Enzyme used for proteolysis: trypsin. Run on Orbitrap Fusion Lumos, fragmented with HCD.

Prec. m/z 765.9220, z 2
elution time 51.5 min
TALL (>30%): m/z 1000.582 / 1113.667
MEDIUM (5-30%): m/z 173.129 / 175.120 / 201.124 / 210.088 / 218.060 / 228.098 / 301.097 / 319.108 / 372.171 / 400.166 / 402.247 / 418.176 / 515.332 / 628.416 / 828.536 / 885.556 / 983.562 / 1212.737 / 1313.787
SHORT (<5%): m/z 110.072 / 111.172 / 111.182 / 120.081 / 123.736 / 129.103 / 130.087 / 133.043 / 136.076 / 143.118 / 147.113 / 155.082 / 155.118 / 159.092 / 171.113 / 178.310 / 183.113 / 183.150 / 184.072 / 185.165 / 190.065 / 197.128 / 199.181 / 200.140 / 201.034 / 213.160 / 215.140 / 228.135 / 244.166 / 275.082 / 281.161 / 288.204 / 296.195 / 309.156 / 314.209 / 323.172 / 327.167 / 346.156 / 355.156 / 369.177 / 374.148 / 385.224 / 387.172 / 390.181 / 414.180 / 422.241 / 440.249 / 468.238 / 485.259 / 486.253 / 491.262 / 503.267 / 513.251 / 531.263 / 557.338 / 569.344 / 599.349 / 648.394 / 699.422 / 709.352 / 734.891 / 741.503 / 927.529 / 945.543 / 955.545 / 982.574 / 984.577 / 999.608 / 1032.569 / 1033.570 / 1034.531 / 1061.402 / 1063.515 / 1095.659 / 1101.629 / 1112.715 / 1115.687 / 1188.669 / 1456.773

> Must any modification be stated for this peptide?
Yes, modified as follows: carbamidomethylation on C2 and deamidation on N6.

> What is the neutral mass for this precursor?
Evaluating 2 × (m/z − 1.00728) gives 1529.829 Da.

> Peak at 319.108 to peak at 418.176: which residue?
The match is valine (V): gap 99.068, residue mass 99.068.

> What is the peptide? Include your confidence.
GC[Carbamidomethyl]TVIN[Deamidated]GSLIINIR
Reliability: 0.99

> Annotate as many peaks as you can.
175.120 y1, 288.204 y2, 402.247 y3, 515.332 y4, 628.416 y5, 741.503 y6, 828.536 y7, 885.556 y8, 1000.582 y9, 1113.667 y10, 557.338 y10++, 1212.737 y11, 1313.787 y12, 218.060 b2, 319.108 b3, 418.176 b4, 531.263 b5, 385.224 y3-NH3, 982.574 y9-H2O, 983.562 y9-NH3, 1095.659 y10-H2O, 648.394 y12-H2O++, 301.097 b3-H2O, 400.166 b4-H2O, 513.251 b5-H2O, 190.065 a2, 390.181 a4, 503.267 a5, 173.129 internal-TV-CO, 183.113 internal-TV-H2O, 185.165 internal-VI-CO, 200.140 internal-IN-CO, 201.124 internal-TV, 213.160 internal-VI, 228.135 internal-IN, 296.195 internal-TVI-H2O, 314.209 internal-TVI, 133.043 imm C(cam)

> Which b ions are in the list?
b2, b3, b4 and b5.

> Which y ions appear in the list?
y1, y2, y3, y4, y5, y6, y7, y8, y9, y10, y11 and y12.

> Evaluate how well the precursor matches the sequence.
Expected m/z 765.9191; deviation +3.8 ppm.